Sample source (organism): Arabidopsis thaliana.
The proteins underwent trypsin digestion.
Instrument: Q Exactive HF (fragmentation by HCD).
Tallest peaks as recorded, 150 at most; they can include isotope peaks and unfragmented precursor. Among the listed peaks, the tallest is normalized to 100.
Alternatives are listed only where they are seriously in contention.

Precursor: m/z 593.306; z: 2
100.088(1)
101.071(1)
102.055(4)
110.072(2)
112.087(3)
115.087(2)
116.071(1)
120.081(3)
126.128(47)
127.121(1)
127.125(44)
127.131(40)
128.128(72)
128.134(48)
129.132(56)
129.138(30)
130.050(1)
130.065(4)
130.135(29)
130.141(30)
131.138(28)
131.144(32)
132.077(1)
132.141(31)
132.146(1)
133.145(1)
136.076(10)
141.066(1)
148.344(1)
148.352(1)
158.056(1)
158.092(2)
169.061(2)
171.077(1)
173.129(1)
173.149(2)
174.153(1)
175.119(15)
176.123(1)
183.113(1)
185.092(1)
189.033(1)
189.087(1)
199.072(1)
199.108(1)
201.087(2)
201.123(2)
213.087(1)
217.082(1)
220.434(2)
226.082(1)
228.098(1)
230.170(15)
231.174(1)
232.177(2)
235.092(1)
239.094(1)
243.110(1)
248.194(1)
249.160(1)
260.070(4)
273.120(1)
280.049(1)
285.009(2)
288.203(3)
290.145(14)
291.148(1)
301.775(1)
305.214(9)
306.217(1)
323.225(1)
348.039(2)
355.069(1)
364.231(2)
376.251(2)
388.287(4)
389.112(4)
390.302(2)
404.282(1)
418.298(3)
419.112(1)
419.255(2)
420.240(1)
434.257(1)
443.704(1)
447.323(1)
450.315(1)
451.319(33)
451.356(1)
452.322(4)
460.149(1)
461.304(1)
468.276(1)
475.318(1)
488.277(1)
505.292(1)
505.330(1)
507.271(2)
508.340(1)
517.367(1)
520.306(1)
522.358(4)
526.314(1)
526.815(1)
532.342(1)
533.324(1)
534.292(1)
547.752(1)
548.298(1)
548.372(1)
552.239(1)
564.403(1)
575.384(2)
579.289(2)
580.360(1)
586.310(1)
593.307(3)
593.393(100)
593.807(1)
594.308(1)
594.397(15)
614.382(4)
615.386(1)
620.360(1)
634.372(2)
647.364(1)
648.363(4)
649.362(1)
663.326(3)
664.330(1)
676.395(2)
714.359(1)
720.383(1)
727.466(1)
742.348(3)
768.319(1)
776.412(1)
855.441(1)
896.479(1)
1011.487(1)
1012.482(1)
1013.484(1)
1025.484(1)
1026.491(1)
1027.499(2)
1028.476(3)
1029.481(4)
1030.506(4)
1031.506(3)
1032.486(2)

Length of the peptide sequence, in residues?
7 residues.

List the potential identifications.
[TMTpro]-LSEFDDR
Probability correct: 90%
Other candidates: -

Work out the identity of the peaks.
imm. E 102.06; imm. R-NH3 112.09; imm. F 120.08; reporter ion 126.13; reporter ion 127.12; reporter ion 127.13; reporter ion 127.13; reporter ion 128.13; reporter ion 128.13; reporter ion 129.13; reporter ion 129.14; reporter ion 130.14; reporter ion 130.14; reporter ion 131.14; reporter ion 131.14; reporter ion 132.14; reporter ion 132.15; reporter ion 133.15; y1-NH3 158.09; y1 175.12; y1 isotope 176.12; y2-NH3 273.12; y2 290.15; y2 isotope 291.15; tag ion 305.21; tag ion isotope 306.22; a1 390.30; b1 418.30; b2 505.33; y4 552.24; prec++ 593.31; prec++ isotope 593.81; prec++ 2nd isotope 594.31; b3 634.37; y6 768.32; b6 1011.49; b6 isotope 1012.48; b6 2nd isotope 1013.48

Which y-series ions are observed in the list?
y1, y2, y4 and y6.